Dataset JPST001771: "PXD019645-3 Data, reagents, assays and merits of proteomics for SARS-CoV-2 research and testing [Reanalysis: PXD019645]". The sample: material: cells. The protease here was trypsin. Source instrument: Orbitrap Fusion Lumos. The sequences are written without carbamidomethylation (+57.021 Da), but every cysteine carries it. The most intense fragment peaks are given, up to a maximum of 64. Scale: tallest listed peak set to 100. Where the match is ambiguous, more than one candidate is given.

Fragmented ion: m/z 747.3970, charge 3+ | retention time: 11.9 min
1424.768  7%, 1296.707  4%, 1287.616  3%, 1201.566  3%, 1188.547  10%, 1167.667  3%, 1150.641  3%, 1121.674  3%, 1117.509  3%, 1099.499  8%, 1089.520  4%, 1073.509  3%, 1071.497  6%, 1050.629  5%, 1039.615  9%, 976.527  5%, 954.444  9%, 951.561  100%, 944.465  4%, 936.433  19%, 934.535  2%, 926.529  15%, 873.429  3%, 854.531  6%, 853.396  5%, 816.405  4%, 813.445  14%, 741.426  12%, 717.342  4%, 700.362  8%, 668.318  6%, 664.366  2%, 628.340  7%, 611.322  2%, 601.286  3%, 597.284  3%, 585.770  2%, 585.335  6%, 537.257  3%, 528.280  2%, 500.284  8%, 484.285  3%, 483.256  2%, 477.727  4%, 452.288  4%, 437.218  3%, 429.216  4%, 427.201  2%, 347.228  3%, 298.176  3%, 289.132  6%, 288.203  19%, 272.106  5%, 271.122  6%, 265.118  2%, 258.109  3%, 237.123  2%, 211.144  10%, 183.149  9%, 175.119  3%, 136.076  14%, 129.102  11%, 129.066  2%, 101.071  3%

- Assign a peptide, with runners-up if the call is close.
  1. CKPISMVGAEQLLLDTHSLK	almost certain

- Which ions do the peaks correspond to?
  [(101.071, "Imm-Q"), (129.102, "y(1)-H2O+"), (258.109, "internal GAE"), (271.122, "b(2)-H2O+"), (272.106, "b(2)-NH3+"), (289.132, "b(2)+"), (298.176, "internal PIS"), (347.228, "y(3)+"), (429.216, "internal PISM"), (437.218, "b(8)++"), (484.285, "y(4)+"), (528.280, "internal PISMV"), (537.257, "b(10)++"), (585.335, "y(5)+"), (601.286, "b(11)++"), (700.362, "y(6)+"), (717.342, "b(6)+"), (813.445, "y(7)+"), (816.405, "b(7)+"), (873.429, "b(8)+"), (926.529, "y(8)+"), (944.465, "b(9)+"), (976.527, "y(18)++"), (1039.615, "y(9)+"), (1073.509, "b(10)+"), (1150.641, "y(10)-NH3+"), (1167.667, "y(10)+"), (1201.566, "b(11)+"), (1296.707, "y(11)+"), (1424.768, "y(13)+")]

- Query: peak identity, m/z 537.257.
  Ion b(10)++ is the peak at m/z 537.257: the first 10 residues (CKPISMVGAE), charge 2+.

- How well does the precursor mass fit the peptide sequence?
  Since the calculated m/z is 747.3974, the error works out to -0.6 ppm.

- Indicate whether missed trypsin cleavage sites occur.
  Zero missed sites.